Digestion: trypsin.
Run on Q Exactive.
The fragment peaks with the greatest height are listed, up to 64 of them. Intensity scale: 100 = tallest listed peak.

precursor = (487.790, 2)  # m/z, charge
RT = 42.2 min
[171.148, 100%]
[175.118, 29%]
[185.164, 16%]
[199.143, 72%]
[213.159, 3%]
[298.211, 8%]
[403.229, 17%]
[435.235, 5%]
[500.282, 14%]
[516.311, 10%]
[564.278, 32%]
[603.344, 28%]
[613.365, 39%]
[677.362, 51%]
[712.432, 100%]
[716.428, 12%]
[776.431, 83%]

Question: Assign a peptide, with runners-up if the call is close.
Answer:
- VVVLQ(+0.98)M(+15.99)LR (99%)

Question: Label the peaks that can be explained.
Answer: 171.148 a2 | 175.118 y1 | 185.164 internal VL-CO | 199.143 b2 | 213.159 internal VL | 298.211 b3 | 435.235 y3 | 500.282 y4-CH4SO | 564.278 y4 | 613.365 y5-CH4SO | 677.362 y5 | 712.432 y6-CH4SO | 776.431 y6

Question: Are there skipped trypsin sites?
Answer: No missed sites.

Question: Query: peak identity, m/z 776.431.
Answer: Peak at m/z 776.431, assigned y6: the last 6 residues (VLQMLR), charge 1+.

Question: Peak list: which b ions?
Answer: b2 and b3.